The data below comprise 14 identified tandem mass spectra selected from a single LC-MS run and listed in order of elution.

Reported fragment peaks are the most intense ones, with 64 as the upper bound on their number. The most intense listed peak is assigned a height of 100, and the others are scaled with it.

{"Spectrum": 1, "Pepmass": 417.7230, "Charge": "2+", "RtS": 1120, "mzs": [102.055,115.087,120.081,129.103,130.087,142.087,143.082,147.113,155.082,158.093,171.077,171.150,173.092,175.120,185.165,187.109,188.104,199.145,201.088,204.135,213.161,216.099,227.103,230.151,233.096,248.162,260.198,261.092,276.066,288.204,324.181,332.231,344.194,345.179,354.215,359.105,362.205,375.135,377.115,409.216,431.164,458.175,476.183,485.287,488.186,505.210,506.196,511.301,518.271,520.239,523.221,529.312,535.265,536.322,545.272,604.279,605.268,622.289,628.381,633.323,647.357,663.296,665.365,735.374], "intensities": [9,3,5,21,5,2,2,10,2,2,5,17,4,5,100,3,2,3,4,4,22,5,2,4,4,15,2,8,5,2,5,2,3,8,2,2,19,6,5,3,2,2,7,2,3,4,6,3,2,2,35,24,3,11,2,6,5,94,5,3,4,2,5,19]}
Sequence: VIVC[+58.0055]NTK
Match probability: 90%
Peak identities: y1 147.113 | y2 248.162 | y3 362.205 | y4 523.221 | y5 622.289 | y6 735.374 | b2 213.161 | y1-18 129.103 | y1-17 130.087 | y2-18 230.151 | y3-18 344.194 | y3-17 345.179 | y4-18 505.210 | y4-17 506.196 | y5-18 604.279 | y5-17 605.268 | a2 185.165 | precursor-17^2+ 409.216 | internal NT-28 188.104 | internal NT 216.099 | internal VC[+58.0055]-28 233.096 | internal VC[+58.0055] 261.092 | internal C[+58.0055]N 276.066 | internal C[+58.0055]NT-18 359.105 | internal VC[+58.0055]N 375.135 | internal C[+58.0055]NT 377.115 | internal VC[+58.0055]NT 476.183

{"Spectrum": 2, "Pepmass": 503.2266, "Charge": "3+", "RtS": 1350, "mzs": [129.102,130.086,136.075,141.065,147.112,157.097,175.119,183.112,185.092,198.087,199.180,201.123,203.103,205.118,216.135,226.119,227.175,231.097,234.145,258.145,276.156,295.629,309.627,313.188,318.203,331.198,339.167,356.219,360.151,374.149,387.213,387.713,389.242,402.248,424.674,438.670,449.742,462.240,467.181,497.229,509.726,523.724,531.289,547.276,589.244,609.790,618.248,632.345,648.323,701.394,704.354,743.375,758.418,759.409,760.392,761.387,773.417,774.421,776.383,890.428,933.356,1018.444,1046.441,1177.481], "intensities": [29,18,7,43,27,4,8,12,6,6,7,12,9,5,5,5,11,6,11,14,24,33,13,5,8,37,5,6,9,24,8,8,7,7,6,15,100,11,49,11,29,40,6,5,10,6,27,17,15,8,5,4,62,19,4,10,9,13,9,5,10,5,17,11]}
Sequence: YRC[+58.0055]HEEGLMPSK
Match probability: 90%
Peak identities: y1 147.112 | y2 234.145 | y3 331.198 | y4 462.240 | y6 632.345 | y7 761.387 | y8 890.428 | b4 618.248 | b4^2+ 309.627 | b5^2+ 374.149 | b6^2+ 438.670 | b7 933.356 | b7^2+ 467.181 | b8 1046.441 | b8^2+ 523.724 | b9 1177.481 | b9^2+ 589.244 | y1-18 129.102 | y1-17 130.086 | y2-18 216.135 | y3-18 313.188 | y3-18^2+ 157.097 | y7-18 743.375 | a8 1018.444 | precursor-18^3+ 497.229 | immonium Y 136.075

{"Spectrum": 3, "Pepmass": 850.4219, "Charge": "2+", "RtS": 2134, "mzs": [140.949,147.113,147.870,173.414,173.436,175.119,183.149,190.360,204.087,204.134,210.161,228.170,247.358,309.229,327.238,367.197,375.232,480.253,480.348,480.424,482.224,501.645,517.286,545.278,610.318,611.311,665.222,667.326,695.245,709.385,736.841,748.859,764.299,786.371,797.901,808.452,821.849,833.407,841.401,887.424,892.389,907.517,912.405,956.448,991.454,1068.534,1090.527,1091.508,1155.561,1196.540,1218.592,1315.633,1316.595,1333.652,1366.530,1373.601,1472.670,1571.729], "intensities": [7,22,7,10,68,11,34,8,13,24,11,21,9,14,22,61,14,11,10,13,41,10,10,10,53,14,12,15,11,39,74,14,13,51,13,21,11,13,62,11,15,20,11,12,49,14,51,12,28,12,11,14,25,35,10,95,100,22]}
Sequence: KVVGC[+58.0055]SC[+58.0055]VVVKDYGK
Match probability: 90%
Peak identities: y1 147.113 | y2 204.134 | y3 367.197 | y4 482.224 | y5 610.318 | y6 709.385 | y7 808.452 | y8 907.517 | y9 1068.534 | y10 1155.561 | y11 1316.595 | y12 1373.601 | y13 1472.670 | y13^2+ 736.841 | y14 1571.729 | y14^2+ 786.371 | b2 228.170 | b3 327.238 | b5 545.278 | b8 892.389 | b9 991.454 | b10 1090.527 | b12 1333.652 | b12^2+ 667.326 | b13^2+ 748.859 | b2-18 210.161 | b3-18 309.229 | b12-18 1315.633 | a5 517.286 | y5 iso1 611.311

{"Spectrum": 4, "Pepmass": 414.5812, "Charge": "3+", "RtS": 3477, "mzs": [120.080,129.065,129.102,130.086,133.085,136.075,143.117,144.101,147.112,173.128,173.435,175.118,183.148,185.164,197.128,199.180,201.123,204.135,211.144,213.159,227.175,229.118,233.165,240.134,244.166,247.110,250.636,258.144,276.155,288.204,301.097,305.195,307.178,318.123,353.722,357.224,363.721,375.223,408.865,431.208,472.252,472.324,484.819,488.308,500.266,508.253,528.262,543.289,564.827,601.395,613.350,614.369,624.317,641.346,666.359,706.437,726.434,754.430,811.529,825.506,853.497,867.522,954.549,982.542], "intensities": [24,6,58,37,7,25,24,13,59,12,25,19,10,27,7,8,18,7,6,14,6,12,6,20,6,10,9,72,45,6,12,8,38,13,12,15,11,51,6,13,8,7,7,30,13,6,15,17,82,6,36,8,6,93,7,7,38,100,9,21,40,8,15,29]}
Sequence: IC[+58.0055]RPLLIVEK
Match probability: 90%
Peak identities: y1 147.112 | y2 276.155 | y3 375.223 | y4 488.308 | y5 601.395 | y7 811.529 | y9^2+ 564.827 | b3 431.208 | b4 528.262 | b5 641.346 | b6 754.430 | b7 867.522 | y1-18 129.102 | y1-17 130.086 | y2-18 258.144 | b5-17 624.317 | a2 247.110 | a4 500.266 | a5 613.350 | a6 726.434 | internal PL-28 183.148 | internal IV-28 185.164 | internal LL-28 199.180 | internal VE-28 201.123 | internal PL 211.144 | internal IV 213.159 | internal LL 227.175 | internal VE 229.118 | internal C[+58.0055]R 318.123

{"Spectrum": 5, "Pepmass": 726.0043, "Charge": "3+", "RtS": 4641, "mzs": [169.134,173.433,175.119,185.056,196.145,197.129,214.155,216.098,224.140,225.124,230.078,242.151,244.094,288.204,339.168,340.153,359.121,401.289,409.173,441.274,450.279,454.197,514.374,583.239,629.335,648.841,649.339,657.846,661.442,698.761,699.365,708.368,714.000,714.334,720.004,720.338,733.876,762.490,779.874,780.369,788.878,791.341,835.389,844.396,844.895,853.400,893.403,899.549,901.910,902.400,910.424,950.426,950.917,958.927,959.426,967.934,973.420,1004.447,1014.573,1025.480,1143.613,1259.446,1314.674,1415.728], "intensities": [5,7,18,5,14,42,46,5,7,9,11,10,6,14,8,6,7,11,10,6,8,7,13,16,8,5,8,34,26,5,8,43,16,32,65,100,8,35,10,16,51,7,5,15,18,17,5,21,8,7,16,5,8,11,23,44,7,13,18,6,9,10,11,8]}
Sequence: QIDNEC[+58.0055]TGNEDHTFLILR
Match probability: 90%
Peak identities: y1 175.119 | y2 288.204 | y3 401.289 | y4 514.374 | y5 661.442 | y6 762.490 | y7 899.549 | y7^2+ 450.279 | y8 1014.573 | y9 1143.613 | y10^2+ 629.335 | y11 1314.674 | y11^2+ 657.846 | y12 1415.728 | y12^2+ 708.368 | y13^2+ 788.878 | y14^2+ 853.400 | y15^2+ 910.424 | y16^2+ 967.934 | b2 242.151 | y7-18^2+ 441.274 | y11-18^2+ 648.841 | y11-17^2+ 649.339 | y12-18^2+ 699.365 | y13-18^2+ 779.874 | y13-17^2+ 780.369 | y14-18^2+ 844.396 | y15-17^2+ 901.910 | y16-18^2+ 958.927 | y16-17^2+ 959.426 | b2-18 224.140 | b2-17 225.124 | b3-18 339.168 | b3-17 340.153 | b4-17 454.197 | b5-17 583.239 | b11-18 1259.446 | b12-18^2+ 698.761 | a2 214.155 | precursor-18^3+ 720.004 | precursor-17^3+ 720.338 | internal NE-28 216.098 | internal DN 230.078 | internal NE 244.094 | internal DNE 359.121 | y14-18^2+ iso1 844.895 | y15-17^2+ iso1 902.400

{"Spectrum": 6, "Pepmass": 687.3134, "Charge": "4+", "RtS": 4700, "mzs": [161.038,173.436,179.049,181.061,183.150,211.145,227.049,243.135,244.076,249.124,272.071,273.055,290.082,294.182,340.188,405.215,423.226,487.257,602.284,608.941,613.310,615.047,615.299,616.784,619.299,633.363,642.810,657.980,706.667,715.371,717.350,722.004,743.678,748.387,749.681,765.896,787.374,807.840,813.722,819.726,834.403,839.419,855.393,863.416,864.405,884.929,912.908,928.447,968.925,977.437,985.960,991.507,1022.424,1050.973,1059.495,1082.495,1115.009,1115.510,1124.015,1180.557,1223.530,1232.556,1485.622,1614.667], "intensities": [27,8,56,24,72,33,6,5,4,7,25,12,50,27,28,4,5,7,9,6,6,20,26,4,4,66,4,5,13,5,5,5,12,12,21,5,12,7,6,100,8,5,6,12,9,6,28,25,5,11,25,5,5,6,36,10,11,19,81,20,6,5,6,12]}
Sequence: C[+58.0055]QPIEFDSTGNRDYAKDDPLEFK
Match probability: 90%
Peak identities: y2 294.182 | y3 423.226 | y5 633.363 | y6 748.387 | y7 863.416 | y8 991.507 | y10^2+ 613.310 | y14^2+ 834.403 | y15^2+ 884.929 | y16^2+ 928.447 | y16^3+ 619.299 | y17^2+ 985.960 | y18^2+ 1059.495 | y18^3+ 706.667 | y19^2+ 1124.015 | y19^3+ 749.681 | y20^2+ 1180.557 | y20^3+ 787.374 | y21^3+ 819.726 | y21^4+ 615.047 | b2 290.082 | y3-18 405.215 | y8-18^2+ 487.257 | y18-17^2+ 1050.973 | y19-18^2+ 1115.009 | y19-17^2+ 1115.510 | b2-18 272.071 | b2-17 273.055 | internal PI-28 183.150 | internal PI 211.145 | internal IE 243.135 | internal PIE 340.188 | internal PIEFD 602.284 | y21^4+ iso1 615.299 | y7 iso1 864.405

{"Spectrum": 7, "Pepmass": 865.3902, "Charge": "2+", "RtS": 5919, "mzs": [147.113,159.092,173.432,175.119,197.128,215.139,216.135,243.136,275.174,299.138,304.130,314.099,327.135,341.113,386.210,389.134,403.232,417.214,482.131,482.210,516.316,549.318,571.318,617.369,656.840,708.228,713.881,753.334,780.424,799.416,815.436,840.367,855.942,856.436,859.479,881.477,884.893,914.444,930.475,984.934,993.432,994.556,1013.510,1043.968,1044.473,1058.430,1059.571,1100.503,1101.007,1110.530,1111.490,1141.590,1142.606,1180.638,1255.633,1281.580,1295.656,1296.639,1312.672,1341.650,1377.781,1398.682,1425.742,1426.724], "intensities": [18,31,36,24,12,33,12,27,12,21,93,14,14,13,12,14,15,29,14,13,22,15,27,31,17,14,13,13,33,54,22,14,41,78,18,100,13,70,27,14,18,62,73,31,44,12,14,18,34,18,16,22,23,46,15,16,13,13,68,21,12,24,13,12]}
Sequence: DSEGC[+58.0055]WITYTLQQK
Match probability: 90%
Peak identities: y1 147.113 | y2 275.174 | y3 403.232 | y4 516.316 | y5 617.369 | y6 780.424 | y7 881.477 | y8 994.556 | y9 1180.638 | y10 1341.650 | y11 1398.682 | b4 389.134 | y3-17 386.210 | b3-18 314.099 | immonium W 159.092

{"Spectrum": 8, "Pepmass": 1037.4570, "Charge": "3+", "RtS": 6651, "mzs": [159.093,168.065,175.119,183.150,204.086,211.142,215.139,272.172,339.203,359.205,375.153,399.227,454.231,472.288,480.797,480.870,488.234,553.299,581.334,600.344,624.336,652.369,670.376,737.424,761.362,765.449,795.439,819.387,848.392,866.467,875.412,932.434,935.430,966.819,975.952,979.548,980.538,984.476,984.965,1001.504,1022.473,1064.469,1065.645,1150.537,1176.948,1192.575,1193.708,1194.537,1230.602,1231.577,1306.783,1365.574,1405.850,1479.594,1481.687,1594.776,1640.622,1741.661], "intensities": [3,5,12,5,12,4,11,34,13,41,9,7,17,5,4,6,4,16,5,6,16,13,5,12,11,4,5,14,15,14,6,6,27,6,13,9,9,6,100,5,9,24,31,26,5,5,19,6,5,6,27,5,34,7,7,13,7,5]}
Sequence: EIPIQDVAIQDFTC[+58.0055]DGNEESSC[+58.0055]QLSPR
Match probability: 90%
Peak identities: y1 175.119 | y2 272.172 | y3 359.205 | y4 472.288 | y5 600.344 | y6 761.362 | y7 848.392 | y8 935.430 | y9 1064.469 | y13 1479.594 | y14 1640.622 | y15 1741.661 | b5 581.334 | b8 866.467 | b9 979.548 | a2 215.139 | internal PIQ 339.203 | internal PIQD 454.231 | internal PIQDV 553.299 | internal PIQDVA 624.336 | b9 iso1 980.538
Probably mixed in: AVEVATVVIQPTALQLAVPR (2+), giving b4 399.227 | b7 670.376 | y10 1065.645 | y11 1193.708 | y12 1306.783 | y13 1405.850

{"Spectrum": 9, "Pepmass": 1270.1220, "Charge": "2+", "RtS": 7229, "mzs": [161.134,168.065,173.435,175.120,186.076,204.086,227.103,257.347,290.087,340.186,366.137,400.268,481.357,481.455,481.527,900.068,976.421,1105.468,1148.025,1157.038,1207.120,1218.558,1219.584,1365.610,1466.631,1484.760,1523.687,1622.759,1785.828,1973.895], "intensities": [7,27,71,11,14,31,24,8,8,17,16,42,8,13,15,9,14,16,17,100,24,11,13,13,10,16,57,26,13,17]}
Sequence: IIPEISTYVGTFLEGC[+58.0055]QDDPKR
Match probability: 90%
Peak identities: y1 175.120 | y3 400.268 | y8 976.421 | y9 1105.468 | y10 1218.558 | y11 1365.610 | y13 1523.687 | y14 1622.759 | y15 1785.828 | y17 1973.895 | y20^2+ 1157.038 | y20-18^2+ 1148.025 | internal PE 227.103 | internal C[+58.0055]Q 290.087 | internal IPE 340.186

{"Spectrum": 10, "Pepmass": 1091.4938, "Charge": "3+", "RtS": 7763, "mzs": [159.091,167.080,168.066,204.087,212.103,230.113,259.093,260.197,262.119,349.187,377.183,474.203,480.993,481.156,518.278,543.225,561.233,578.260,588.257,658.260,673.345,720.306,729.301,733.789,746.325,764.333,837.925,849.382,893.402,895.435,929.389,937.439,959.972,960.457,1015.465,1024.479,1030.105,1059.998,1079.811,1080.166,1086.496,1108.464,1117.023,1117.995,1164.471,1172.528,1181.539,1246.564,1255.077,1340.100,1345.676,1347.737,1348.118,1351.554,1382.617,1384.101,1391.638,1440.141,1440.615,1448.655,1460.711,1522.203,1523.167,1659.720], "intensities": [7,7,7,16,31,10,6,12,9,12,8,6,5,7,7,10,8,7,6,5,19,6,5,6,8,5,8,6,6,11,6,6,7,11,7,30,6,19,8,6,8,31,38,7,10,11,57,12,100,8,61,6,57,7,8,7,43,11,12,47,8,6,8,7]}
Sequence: ASAFNSWFENAEEDLTDPVRC[+58.0055]NSLEEIK
Match probability: 90%
Peak identities: y2 260.197 | y4 518.278 | y11 1345.676 | y11^2+ 673.345 | y12 1460.711 | y14^2+ 837.925 | y15^2+ 895.435 | y16^2+ 959.972 | y17^2+ 1024.479 | y18^2+ 1059.998 | y19^2+ 1117.023 | y20^2+ 1181.539 | y21^2+ 1255.077 | y22^2+ 1348.118 | y23^2+ 1391.638 | y24^2+ 1448.655 | y25^2+ 1522.203 | b3 230.113 | b4 377.183 | b6 578.260 | b7 764.333 | y17-18^2+ 1015.465 | y20-18^2+ 1172.528 | y21-17^2+ 1246.564 | y23-18^2+ 1382.617 | y24-17^2+ 1440.141 | b3-18 212.103 | b5-17 474.203 | b6-17 561.233 | b7-18 746.325 | b8-18 893.402 | a4 349.187 | internal EE 259.093 | internal FN 262.119 | immonium W 159.091

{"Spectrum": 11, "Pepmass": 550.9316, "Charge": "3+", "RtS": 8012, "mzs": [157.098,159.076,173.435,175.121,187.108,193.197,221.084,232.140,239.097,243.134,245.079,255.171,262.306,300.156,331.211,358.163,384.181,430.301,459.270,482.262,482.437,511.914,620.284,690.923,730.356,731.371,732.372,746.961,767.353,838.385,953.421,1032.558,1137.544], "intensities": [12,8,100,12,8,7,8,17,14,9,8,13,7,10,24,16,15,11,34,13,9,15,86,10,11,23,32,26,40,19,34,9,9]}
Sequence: GVLEDALDAFC[+58.0055]QVGR
Match probability: 90%
Peak identities: y1 175.121 | y2 232.140 | y3 331.211 | y4 459.270 | y5 620.284 | y6 767.353 | y6^2+ 384.181 | y7 838.385 | y8 953.421 | y10 1137.544 | b2 157.098 | internal LE 243.134 | internal ED 245.079 | internal DAL 300.156 | internal LED 358.163

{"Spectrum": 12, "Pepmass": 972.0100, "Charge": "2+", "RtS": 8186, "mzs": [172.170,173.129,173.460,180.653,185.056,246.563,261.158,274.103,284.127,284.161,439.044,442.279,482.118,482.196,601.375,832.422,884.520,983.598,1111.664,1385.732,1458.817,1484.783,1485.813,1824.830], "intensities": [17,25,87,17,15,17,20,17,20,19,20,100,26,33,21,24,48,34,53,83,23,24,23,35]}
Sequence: SLEEVC[+58.0055]LQVTDLLPGLR
Match probability: 90%
Peak identities: y4 442.279 | y8 884.520 | y9 983.598 | y10 1111.664 | y12 1385.732 | y13 1484.783 | a2 173.129

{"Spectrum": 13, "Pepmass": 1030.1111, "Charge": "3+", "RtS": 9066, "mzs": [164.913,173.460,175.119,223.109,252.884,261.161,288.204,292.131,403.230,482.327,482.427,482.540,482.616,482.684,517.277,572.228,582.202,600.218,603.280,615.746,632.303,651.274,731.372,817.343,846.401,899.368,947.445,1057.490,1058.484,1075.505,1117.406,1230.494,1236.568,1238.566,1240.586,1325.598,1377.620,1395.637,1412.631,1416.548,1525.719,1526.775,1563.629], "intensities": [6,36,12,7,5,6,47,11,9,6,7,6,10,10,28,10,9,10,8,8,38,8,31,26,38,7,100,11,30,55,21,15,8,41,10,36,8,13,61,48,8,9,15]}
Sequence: FGSFC[+58.0055]PTTC[+58.0055]GIADFLSSYQTDVDNDLR
Match probability: 90%
Peak identities: y1 175.119 | y2 288.204 | y3 403.230 | y4 517.277 | y5 632.303 | y6 731.372 | y7 846.401 | y8 947.445 | y9 1075.505 | y10 1238.566 | y11 1325.598 | y12 1412.631 | y13 1525.719 | b3 292.131 | b5 600.218 | b8 899.368 | b10 1117.406 | b11 1230.494 | b13 1416.548 | b14 1563.629 | y9-18 1057.490 | y9-17 1058.484 | y22-17^2+ 1236.568 | b5-18 582.202 | a5 572.228 | internal FL 261.161

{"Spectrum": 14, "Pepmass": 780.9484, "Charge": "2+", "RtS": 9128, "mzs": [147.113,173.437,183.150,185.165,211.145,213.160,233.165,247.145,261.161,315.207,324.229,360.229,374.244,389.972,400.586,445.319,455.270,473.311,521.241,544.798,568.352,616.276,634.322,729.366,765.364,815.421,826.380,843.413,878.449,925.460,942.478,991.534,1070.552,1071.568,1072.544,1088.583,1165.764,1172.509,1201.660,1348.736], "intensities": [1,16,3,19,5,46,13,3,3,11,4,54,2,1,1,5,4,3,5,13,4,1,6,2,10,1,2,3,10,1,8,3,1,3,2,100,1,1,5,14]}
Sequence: IVFIPLLMLC[+58.0055]NVK
Match probability: 90%
Peak identities: y1 147.113 | y4 521.241 | y5 634.322 | y6 765.364 | y7 878.449 | y8 991.534 | y9 1088.583 | y9^2+ 544.798 | y11 1348.736 | b2 213.160 | b3 360.229 | b4 473.311 | b10 1201.660 | y9-17 1071.568 | a2 185.165 | a4 445.319 | internal IP-28 183.150 | internal IP 211.145 | internal FI-28 233.165 | internal VF 247.145 | internal FI 261.161 | internal IPL 324.229 | internal PLLM 455.270 | internal PLLML 568.352 | internal PLLMLC[+58.0055] 729.366

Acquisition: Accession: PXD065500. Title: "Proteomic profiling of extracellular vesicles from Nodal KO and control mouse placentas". Organism: Mus musculus. The sample: material: placental extracellular vesicles; time: embryonic day 10.5; extract: size exclusion chromatography EVs, gel band. Proteolytic enzyme: trypsin. Mass spectrometer used: Orbitrap Fusion.